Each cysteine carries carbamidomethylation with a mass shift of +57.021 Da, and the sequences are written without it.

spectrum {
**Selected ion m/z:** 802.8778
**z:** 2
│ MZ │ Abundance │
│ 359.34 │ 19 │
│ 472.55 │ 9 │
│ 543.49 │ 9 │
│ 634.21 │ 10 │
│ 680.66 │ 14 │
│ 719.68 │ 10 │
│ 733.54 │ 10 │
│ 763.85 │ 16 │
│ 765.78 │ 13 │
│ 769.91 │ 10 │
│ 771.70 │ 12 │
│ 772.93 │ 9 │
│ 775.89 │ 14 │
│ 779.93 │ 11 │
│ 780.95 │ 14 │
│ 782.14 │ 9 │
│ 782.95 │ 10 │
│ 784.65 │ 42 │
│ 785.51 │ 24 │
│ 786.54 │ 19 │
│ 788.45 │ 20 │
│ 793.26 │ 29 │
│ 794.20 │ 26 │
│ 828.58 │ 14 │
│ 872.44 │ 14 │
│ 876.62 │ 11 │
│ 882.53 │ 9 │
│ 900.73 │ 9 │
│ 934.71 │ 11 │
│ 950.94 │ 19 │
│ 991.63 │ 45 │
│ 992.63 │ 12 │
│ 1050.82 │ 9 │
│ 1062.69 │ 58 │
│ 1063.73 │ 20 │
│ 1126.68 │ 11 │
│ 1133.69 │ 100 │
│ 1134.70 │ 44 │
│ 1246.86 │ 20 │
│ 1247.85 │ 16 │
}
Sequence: MNLIAADDLDDAAEK
Estimated probability: 0.90
Runners-up: none
Mods: none; Molecular formula: C66H109N17O27S; Theoretical neutral mass: 1603.7400 Da; Order not shown by the fragments: M1-N2, D8-K15
Peak annotations: y(8) = 876.62 | y(9) = 991.63 | y(10) = 1062.69 | y(11) = 1133.69 | y(12) = 1246.86 | y(13)²⁺ = 680.66 | b(3) = 359.34 | b(4) = 472.55 | b(5) = 543.49 | y(9) M+1 = 992.63 | y(10) M+1 = 1063.73 | y(11) M+1 = 1134.70 | y(12) M+1 = 1247.85

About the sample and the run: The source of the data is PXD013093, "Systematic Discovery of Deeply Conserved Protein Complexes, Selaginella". This sample is of Selaginella moellendorffii origin. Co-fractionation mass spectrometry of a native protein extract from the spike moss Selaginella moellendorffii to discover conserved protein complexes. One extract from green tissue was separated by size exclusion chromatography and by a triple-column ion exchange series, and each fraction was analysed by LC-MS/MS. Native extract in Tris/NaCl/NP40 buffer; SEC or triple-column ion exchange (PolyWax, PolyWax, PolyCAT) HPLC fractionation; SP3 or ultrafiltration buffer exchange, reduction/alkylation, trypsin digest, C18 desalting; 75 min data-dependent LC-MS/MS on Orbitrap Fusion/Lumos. Sample conditions: run type: fraction series; material: green tissue; extract: native protein extract, size exclusion chromatography; fraction: SEC fraction 30. Protein cleavage by trypsin. Source instrument: Orbitrap Fusion Lumos. MS2 resolution: low (0.5 m/z tolerance).